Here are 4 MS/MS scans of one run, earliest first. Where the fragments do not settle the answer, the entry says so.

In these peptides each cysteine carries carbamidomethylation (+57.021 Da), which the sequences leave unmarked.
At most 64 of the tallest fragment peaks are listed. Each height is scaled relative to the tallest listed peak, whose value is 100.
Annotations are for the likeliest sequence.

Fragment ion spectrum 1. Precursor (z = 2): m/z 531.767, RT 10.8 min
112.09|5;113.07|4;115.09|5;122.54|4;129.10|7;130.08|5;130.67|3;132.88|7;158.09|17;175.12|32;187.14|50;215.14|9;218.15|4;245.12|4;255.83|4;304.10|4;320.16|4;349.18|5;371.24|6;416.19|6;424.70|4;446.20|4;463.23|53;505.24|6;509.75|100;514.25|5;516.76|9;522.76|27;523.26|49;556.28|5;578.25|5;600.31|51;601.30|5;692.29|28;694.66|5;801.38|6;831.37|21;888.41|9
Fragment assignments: 175.12 = y1 +R, 349.18 = y3 +SS, 463.23 = y4 +N, 578.25 = y5 +D, 692.29 = y6 +N, 424.70 = y7^2+ +R, 215.14 = b2 +TL, 371.24 = b3 +R, 600.31 = b5 +ND, 801.38 = b7 +NS, 888.41 = b8 +S, 158.09 = y1-NH3, 245.12 = y2-NH3, 446.20 = y4-NH3, 831.37 = y7-NH3, 416.19 = y7-NH3^2+, 187.14 = a2, 522.76 = precursor-H2O^2+, 523.26 = precursor-NH3^2+, 112.09 = immonium R-NH3
Match: TLRNDNSSR
Certainty: medium
Close rivals: TIRNN[+0.9840]NSSR (very low)
The fragments do not clearly separate these candidates.

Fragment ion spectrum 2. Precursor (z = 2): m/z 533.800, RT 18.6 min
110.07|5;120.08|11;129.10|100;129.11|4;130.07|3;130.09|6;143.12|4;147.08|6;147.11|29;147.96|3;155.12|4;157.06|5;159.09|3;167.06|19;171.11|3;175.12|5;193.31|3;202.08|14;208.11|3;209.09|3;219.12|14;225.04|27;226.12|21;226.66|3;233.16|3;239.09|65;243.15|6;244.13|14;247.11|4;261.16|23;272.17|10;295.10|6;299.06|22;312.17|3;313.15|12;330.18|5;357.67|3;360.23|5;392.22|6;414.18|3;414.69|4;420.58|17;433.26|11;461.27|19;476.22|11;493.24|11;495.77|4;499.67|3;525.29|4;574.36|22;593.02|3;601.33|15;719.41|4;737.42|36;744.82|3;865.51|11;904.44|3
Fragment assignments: 147.11 = y1 +K, 261.16 = y2 +N, 360.23 = y3 +V, 461.27 = y4 +T, 574.36 = y5 +L, 737.42 = y6 +Y, 865.51 = y7 +K, 433.26 = y7^2+, 202.08 = b2 +SN, 330.18 = b3 +K, 493.24 = b4 +Y, 129.10 = y1-H2O, 130.09 = y1-NH3, 243.15 = y2-H2O, 244.13 = y2-NH3, 719.41 = y6-H2O, 312.17 = b3-H2O, 313.15 = b3-NH3, 476.22 = b4-NH3, 525.29 = precursor-NH3^2+
Match: SNKYLTVNK
Certainty: high
Chemical formula: C47H79N13O15

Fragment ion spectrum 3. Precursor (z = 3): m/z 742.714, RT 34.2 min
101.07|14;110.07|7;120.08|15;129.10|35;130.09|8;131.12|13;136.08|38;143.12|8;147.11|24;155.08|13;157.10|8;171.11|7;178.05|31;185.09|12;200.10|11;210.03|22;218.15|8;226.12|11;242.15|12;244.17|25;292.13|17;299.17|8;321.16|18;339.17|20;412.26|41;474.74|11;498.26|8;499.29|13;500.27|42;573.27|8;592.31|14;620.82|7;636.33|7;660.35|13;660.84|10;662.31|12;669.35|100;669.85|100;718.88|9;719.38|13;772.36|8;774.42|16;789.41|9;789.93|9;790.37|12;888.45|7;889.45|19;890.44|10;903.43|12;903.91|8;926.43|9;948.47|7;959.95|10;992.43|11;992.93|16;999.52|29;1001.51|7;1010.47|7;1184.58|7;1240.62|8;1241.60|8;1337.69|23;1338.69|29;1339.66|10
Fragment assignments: 147.11 = y1 +K, 218.15 = y2 +A, 412.26 = y4 +PP, 499.29 = y5 +S, 774.42 = y7 +FQ, 999.52 = y9 +PQ, 500.27 = y9^2+, 592.31 = y11^2+ +PS, 1240.62 = y12 +G, 620.82 = y12^2+, 1337.69 = y13 +P, 669.35 = y13^2+, 718.88 = y14^2+ +V, 200.10 = b2 +AQ, 498.26 = b5 +QGL, 790.37 = b7 +YQ[+0.9840], 889.45 = b8 +V, 129.10 = y1-H2O, 130.09 = y1-NH3, 660.35 = y13-H2O^2+, 660.84 = y13-NH3^2+, 772.36 = b7-H2O, 143.12 = int(GL-CO), 155.08 = int(PG), 157.10 = int(PS-CO), 171.11 = int(GL), 185.09 = int(PS), 226.12 = int(PQ), 299.17 = int(QGL), 339.17 = int(PGPS), 101.07 = immonium Q, 120.08 = immonium F, 136.08 = immonium Y, 669.85 = y13^2+ isotope, 719.38 = y14^2+ isotope, 1338.69 = y13 isotope
Match: AQQGLYQ[+0.9840]VPGPSPQFQSPPAK
Certainty: medium
Close rivals: AQQ[+0.9840]GLYQVPGPSPQFQSPPAK (very low)
Same sequence; the site is what is uncertain.

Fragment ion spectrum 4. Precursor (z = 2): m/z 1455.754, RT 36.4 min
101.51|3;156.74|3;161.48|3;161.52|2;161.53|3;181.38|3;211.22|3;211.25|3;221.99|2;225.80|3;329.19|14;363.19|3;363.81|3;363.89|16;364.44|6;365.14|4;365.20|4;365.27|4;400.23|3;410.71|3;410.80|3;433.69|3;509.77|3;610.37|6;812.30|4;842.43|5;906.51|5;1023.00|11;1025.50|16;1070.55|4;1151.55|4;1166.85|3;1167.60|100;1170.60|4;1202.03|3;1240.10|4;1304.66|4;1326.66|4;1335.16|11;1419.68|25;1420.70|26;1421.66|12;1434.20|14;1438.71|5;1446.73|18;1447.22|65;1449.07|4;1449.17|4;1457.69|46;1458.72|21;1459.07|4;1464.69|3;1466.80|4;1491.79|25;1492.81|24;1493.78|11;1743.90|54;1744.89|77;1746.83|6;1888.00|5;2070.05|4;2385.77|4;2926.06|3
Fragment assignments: 329.19 = y3 +PGR, 400.23 = y4 +A, 610.37 = y6 +PL, 906.51 = y9 +PAQ, 1491.79 = y14, 1743.90 = y16 +HD, 842.43 = b7, 1167.60 = b10 +PID, 1304.66 = b11 +H, 1419.68 = b12 +D, 1446.73 = precursor-H2O^2+, 1447.22 = precursor-NH3^2+, 1420.70 = b12 isotope, 1744.89 = y16 isotope
Match: LEQEVSRPIDHDLANWTPAQPLAPGR
Certainty: fairly high
Chemical formula: C128H200N38O40

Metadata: The biological source of the sample is Homo sapiens. Recorded for this sample: strain: HUVEC; material: endothelial cell lysate immunoprecipitate; treatment: untreated; time: 0 min; method: nanoLC-MS/MS Q Exactive, label-free DDA. Proteins were digested with trypsin. Fragmentation was done with HCD.